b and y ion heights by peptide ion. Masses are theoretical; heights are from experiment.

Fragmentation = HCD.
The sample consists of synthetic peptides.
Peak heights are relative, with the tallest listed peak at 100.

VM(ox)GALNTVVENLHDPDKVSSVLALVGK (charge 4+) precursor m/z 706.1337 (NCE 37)
204.134 = 100 <y2>, 303.203 = 74 <y3>, 873.540 = 60 <y9>, 304.133 = 51 <b3>,
1010.557 = 51 <y19²⁺>, 600.408 = 49 <y6>, 247.111 = 46 <b2>, 487.324 = 40 <y5>,
375.170 = 37 <b4>, 416.287 = 37 <y4>, 147.113 = 31 <y1>, 1312.783 = 29 <y13>,
602.297 = 23 <b6>, 786.508 = 23 <y8>, 656.895 = 20 <y13²⁺>, 703.344 = 20 <b7>,
782.938 = 20 <y15²⁺>, 961.023 = 20 <y18²⁺>, 972.609 = 20 <y10>, 488.254 = 17 <b5>,
699.476 = 14 <y7>, 896.502 = 14 <y17²⁺>, 1060.092 = 14 <y20²⁺>, 550.856 = 9 <y11²⁺>,
802.413 = 9 <b8>, 1030.524 = 9 <b10>, 244.166 = 6 <y5²⁺>, 522.295 = 6 <y15³⁺>,
839.480 = 6 <y16²⁺>, 925.459 = 6 <b17²⁺>, 1167.637 = 6 <y22²⁺>, 1564.869 = 6 <y15>,
679.342 = 3 <b19³⁺>

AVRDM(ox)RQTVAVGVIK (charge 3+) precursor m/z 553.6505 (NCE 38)
650.843 = 100 <b12²⁺>, 147.113 = 81 <y1>, 442.241 = 41 <b4>, 700.377 = 34 <b13²⁺>,
260.197 = 31 <y2>, 572.798 = 26 <b10²⁺>, 171.113 = 7 <b2>, 327.214 = 7 <b3>,
537.280 = 7 <b9²⁺>, 622.332 = 7 <b11²⁺>, 487.745 = 6 <b8²⁺>, 609.355 = 6 <y11²⁺>,
416.287 = 4 <y4>, 586.392 = 4 <y6>, 535.838 = 3 <y10²⁺>, 756.919 = 3 <b14²⁺>,
373.192 = 1 <b6²⁺>, 515.355 = 1 <y5>, 685.461 = 1 <y7>

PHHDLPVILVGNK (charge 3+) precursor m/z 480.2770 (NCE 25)
349.174 = 100 <b6²⁺>, 530.330 = 97 <y5>, 643.414 = 96 <y6>, 417.246 = 72 <y4>,
420.271 = 72 <y8²⁺>, 600.289 = 71 <b5>, 796.410 = 67 <b7>, 398.709 = 58 <b7²⁺>,
455.251 = 39 <b8²⁺>, 318.177 = 35 <y3>, 487.205 = 26 <b4>, 909.494 = 25 <b8>,
742.482 = 22 <y7>, 300.648 = 21 <b5²⁺>, 839.535 = 21 <y8>, 511.793 = 14 <b9²⁺>,
244.106 = 11 <b4²⁺>, 322.211 = 9 <y6²⁺>, 265.668 = 8 <y5²⁺>, 235.119 = 6 <b2>,
261.156 = 5 <y2>, 147.113 = 4 <y1>, 372.178 = 4 <b3>, 1022.578 = 4 <b9>,
476.813 = 2 <y9²⁺>, 602.856 = 2 <y11²⁺>, 671.385 = 2 <y12²⁺>, 697.342 = 2 <b6>

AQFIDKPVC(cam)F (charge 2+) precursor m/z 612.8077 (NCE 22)
1025.512 = 100 <y8>, 200.103 = 62 <b2>, 878.444 = 36 <y7>, 765.360 = 32 <y6>,
347.171 = 25 <b3>, 326.117 = 20 <y2>, 166.086 = 19 <y1>, 899.499 = 19 <b8>,
513.260 = 9 <y8²⁺>, 530.268 = 9 <b9²⁺>, 460.255 = 8 <b4>, 522.238 = 8 <y4>,
650.333 = 7 <y5>, 1059.529 = 7 <b9>, 575.282 = 5 <b5>, 577.289 = 2 <y9²⁺>,
703.377 = 2 <b6>

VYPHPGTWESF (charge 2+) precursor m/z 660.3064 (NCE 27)
1057.474 = 100 <y9>, 253.118 = 84 <y2>, 166.086 = 69 <y1>, 1067.495 = 68 <b9>,
823.362 = 49 <y7>, 263.139 = 37 <b2>, 529.241 = 27 <y9²⁺>, 1154.526 = 23 <b10>,
938.452 = 20 <b8>, 497.251 = 16 <b4>, 1220.537 = 7 <y10>, 752.373 = 6 <b7>,
382.161 = 5 <y3>, 610.772 = 5 <y10²⁺>, 960.421 = 5 <y8>, 534.251 = 4 <b9²⁺>,
577.767 = 4 <b10²⁺>, 568.240 = 2 <y4>

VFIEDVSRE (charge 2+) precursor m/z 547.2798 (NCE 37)
847.416 = 100 <y7>, 734.332 = 96 <y6>, 605.289 = 63 <y5>, 490.262 = 53 <y4>,
247.144 = 48 <b2>, 994.484 = 22 <y8>, 391.194 = 12 <y3>, 946.499 = 5 <b8>,
304.162 = 4 <y2>, 303.148 = 3 <y5²⁺>, 360.228 = 2 <b3>

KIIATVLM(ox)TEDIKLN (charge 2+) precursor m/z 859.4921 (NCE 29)
374.240 = 100 <y3>, 626.424 = 70 <b6>, 793.465 = 70 <b14²⁺>, 1231.660 = 65 <b11>,
242.186 = 60 <b2>, 1344.744 = 60 <b12>, 355.270 = 55 <b3>, 487.324 = 50 <y4>,
739.508 = 45 <b7>, 1092.561 = 45 <y9>, 426.307 = 40 <b4>, 246.145 = 30 <y2>,
979.477 = 30 <y8>, 527.355 = 25 <b5>, 616.334 = 25 <b11²⁺>, 832.441 = 25 <y7>,
1363.714 = 25 <y12>, 1191.629 = 20 <y10>, 133.061 = 15 <y1>, 602.351 = 15 <y5>,
731.393 = 15 <y6>, 886.543 = 15 <b8>, 1116.633 = 10 <b10>, 1292.677 = 10 <y11>

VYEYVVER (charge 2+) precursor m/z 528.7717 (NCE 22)
794.404 = 100 <y6>, 263.139 = 43 <b2>, 665.362 = 41 <y5>, 957.468 = 22 <y7>,
392.182 = 16 <b3>, 502.298 = 15 <y4>, 403.230 = 12 <y3>, 479.237 = 9 <y7²⁺>,
555.245 = 5 <b4>, 304.162 = 4 <y2>, 654.313 = 3 <b5>, 175.119 = 2 <y1>,
397.706 = 1 <y6²⁺>, 753.382 = 1 <b6>

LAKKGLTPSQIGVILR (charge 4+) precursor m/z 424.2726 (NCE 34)
557.377 = 100 <y5>, 401.287 = 81 <y3>, 500.355 = 38 <y4>, 288.203 = 36 <y2>,
175.119 = 35 <y1>, 512.811 = 27 <b10²⁺>, 448.782 = 18 <b9²⁺>, 712.472 = 13 <b7>,
185.128 = 12 <b2>, 670.461 = 9 <y6>, 201.147 = 5 <y3²⁺>, 405.266 = 4 <b8²⁺>,
356.739 = 3 <b7²⁺>, 611.424 = 3 <b6>, 498.340 = 2 <b5>, 597.864 = 2 <b12²⁺>,
896.556 = 2 <b9>, 1024.615 = 2 <b10>, 250.681 = 1 <y4²⁺>, 569.353 = 1 <b11²⁺>